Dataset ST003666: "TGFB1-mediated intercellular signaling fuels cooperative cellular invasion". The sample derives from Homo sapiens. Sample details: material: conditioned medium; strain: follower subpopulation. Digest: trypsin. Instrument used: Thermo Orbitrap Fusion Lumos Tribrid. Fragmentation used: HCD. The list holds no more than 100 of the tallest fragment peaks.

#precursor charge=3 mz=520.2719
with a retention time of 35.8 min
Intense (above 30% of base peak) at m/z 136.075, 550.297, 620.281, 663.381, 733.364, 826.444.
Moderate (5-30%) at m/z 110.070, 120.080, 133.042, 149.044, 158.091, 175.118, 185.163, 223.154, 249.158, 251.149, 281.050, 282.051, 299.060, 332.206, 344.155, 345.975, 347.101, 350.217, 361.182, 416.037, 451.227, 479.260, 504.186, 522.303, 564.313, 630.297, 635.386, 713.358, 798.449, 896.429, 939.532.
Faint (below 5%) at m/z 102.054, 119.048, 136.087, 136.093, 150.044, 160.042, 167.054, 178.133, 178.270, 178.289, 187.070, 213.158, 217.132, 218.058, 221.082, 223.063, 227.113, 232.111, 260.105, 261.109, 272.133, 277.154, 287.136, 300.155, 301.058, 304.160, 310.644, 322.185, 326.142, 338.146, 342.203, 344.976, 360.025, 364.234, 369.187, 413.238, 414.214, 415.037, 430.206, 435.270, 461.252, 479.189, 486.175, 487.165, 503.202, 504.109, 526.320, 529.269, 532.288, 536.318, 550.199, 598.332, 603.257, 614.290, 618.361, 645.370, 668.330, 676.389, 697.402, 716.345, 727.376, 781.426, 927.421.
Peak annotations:
- Imm-E, 102.05
- Imm-H, 110.07
- Imm-C(cam), 133.04
- Imm-Y, 136.08
- y1-NH3, 158.09
- y1, 175.12
- internal LV-CO, 185.16
- internal GE, 187.07
- internal LV, 213.16
- internal C(cam)G, 218.06
- a2, 223.15
- internal VC(cam)-CO, 232.11
- internal LY-CO, 249.16
- b2, 251.15
- internal VC(cam), 260.11
- y4^2+, 261.11
- internal LY, 277.15
- y2-NH3, 287.14
- internal VEA, 300.16
- y2, 304.16
- y5^2+, 310.64
- b3-H2O, 332.21
- internal LVE, 342.20
- y3-NH3, 344.16
- internal C(cam)GE, 347.10
- b3, 350.22
- y3, 361.18
- internal LVEA, 413.24
- b4-H2O, 461.25
- b4, 479.26
- y4-H2O, 503.20
- y4-NH3, 504.19
- a5, 522.30
- b5-H2O, 532.29
- b5, 550.30
- y5-NH3, 603.26
- y5, 620.28
- a6, 635.39
- b6-H2O, 645.37
- b6, 663.38
- y6-NH3, 716.35
- y6, 733.36
- a7, 798.45
- b7, 826.44
- y7, 896.43
- b8, 939.53
Possible identities: {"HLVEALYLVC(cam)GER": "99%"}
Mods: carbamidomethylation on C10; Intensity explained: 80%; Bond coverage: 11 of 12; Measured neutral mass: 1557.794 Da; Specificity: one end was not made by the enzyme; Residues the ladder does not order: H1-L2